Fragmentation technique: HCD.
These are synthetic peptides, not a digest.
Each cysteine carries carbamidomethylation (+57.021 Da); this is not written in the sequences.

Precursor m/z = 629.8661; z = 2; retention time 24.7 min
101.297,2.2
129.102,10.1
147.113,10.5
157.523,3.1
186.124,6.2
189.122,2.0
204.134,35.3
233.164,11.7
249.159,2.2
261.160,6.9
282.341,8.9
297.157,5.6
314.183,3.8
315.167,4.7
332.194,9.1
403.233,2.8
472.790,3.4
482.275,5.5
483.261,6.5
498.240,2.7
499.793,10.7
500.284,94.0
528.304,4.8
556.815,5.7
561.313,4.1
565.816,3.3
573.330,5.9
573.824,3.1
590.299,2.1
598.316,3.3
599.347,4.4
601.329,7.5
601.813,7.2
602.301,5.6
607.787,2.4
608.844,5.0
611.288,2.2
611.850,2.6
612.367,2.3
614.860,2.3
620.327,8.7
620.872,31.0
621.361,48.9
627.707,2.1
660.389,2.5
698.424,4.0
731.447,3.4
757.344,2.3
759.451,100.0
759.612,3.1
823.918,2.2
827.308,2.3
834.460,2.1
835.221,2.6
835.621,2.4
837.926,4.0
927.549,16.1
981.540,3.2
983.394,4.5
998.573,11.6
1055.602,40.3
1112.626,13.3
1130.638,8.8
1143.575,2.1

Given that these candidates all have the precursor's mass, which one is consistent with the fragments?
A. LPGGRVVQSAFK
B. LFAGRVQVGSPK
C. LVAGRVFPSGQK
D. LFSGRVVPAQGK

Best fit: D
Ion matches (b and y): 4 for A, 9 for B, 6 for C and 19 for D.

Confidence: very high, 99%
Fragment matches: b7 (759.451) | y5 (500.284) | parent-NH3^2+ (621.361) | b10 (1055.602) | y2 (204.134) | parent-H2O^2+ (620.872) | b9 (927.549) | b11 (1112.626) | a2 (233.164) | y10 (998.573) | y10^2+ (499.793) | y1 (147.113) | y1-H2O (129.102) | y3 (332.194) | b2 (261.160) | y5-NH3 (483.261) | y2-H2O (186.124) | y11^2+ (573.330) | b11^2+ (556.815) | int PAQ (297.157) | b10^2+ (528.304) | y3-NH3 (315.167) | y6 (599.347) | b5 (561.313) | y7 (698.424) | y3-H2O (314.183) | y10-NH3 (981.540) | y4 (403.233) | b6 (660.389)